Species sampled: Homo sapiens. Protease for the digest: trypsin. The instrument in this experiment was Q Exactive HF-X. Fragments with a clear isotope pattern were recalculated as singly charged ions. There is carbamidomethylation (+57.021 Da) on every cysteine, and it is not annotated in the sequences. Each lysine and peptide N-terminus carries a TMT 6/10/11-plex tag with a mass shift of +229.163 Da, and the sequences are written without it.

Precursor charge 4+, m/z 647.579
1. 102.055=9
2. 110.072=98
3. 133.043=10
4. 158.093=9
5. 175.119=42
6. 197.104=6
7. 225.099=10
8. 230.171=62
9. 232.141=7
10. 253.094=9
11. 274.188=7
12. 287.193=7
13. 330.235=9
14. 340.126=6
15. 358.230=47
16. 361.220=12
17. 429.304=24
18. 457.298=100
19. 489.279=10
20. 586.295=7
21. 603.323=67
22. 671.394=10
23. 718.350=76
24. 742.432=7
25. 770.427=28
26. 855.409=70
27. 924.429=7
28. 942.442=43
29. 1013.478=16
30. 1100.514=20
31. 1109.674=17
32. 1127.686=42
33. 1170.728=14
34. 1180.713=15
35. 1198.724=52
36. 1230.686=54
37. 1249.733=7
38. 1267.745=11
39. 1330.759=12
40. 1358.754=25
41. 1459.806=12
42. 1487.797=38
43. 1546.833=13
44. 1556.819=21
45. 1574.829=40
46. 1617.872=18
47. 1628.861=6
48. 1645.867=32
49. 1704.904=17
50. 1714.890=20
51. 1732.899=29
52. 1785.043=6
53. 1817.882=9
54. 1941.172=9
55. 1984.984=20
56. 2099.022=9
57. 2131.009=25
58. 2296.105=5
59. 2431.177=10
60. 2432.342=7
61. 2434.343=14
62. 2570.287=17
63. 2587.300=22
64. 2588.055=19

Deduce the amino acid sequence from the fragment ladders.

At charge 4+, a precursor m/z of 647.579 gives a neutral mass of 2586.287 Da.

The y-ion series, read from the C-terminus, with a start of 19.018 (water plus a proton):
y1 175.119: +156.101 = R
y2 274.188: +99.069 = V
y3 361.220: +87.032 = S
y4 489.279: +128.059 = Q
y5 603.323: +114.044 = N
y6 718.350: +115.027 = D
y7 855.409: +137.059 = H
y8 942.442: +87.033 = S
y9 1013.478: +71.036 = A
y10 1100.514: +87.036 = S
y 1817.882: +717.368 = residues left unassigned
y 2131.009: +313.127 = residues left unassigned
Spacing between the final y ion and MH+: 456.29 = a gap, perhaps A + R, or L/I + N, or Q + V, after taking off the terminal +229.16

In the b series, reading runs from the N-terminus and begins at a proton (1.007):
b1 287.193: +286.186 = G with the terminal +229.16
b2 358.230: +71.037 = A
b3 457.298: +99.068 = V
b 770.427: +313.129 = residues left unassigned
b 1127.686: +357.259 = K(+229.16)
b 1198.724: +71.038 = A
b 1358.754: +160.030 = C(+57.02)
b 1487.797: +129.043 = E
b 1574.829: +87.032 = S
b 1645.867: +71.038 = A
b 1732.899: +87.032 = S
b 1984.984: +252.085 = a gap, perhaps D + H
b 2099.022: +114.038 = N

These steps get as far as GAV[313.129 Da]KACESASHDNQSVR, leaving the gaps open.

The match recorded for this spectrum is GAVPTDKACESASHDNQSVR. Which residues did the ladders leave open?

PTD weighs 313.127, for the gap of 313.129.
The peptide's calculated mass is 2586.286 Da.

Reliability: 99%
Peaks accounted for: 102.055 imm. E | 110.072 imm. H | 133.043 imm. C(cam) | 158.093 y1-NH3+ | 175.119 y1+ | 197.104 int. SH-CO | 225.099 int. SH | 230.171 intact tag | 253.094 int. HD | 274.188 y2+ | 287.193 b1+ | 330.235 a2+ | 340.126 int. SHD | 358.230 b2+ | 361.220 y3+ | 429.304 a3+ | 457.298 b3+ | 489.279 y4+ | 586.295 y5-NH3+ | 603.323 y5+ | 671.394 int. PTDK | 718.350 y6+ | 742.432 a6+ | 770.427 b6+ | 855.409 y7+ | 924.429 y8-H2O+ | 942.442 y8+ | 1013.478 y9+ | 1100.514 y10+ | 1109.674 b7-H2O+ | 1127.686 b7+ | 1170.728 a8+ | 1180.713 b8-H2O+ | 1198.724 b8+ | 1330.759 a9+ | 1358.754 b9+ | 1459.806 a10+ | 1487.797 b10+ | 1546.833 a11+ | 1556.819 b11-H2O+ | 1574.829 b11+ | 1617.872 a12+ | 1645.867 b12+ | 1704.904 a13+ | 1714.890 b13-H2O+ | 1732.899 b13+ | 1817.882 y14+ | 1984.984 b15+ | 2099.022 b16+ | 2131.009 y17+ | 2296.105 b18-H2O+ | 2587.300 precursor+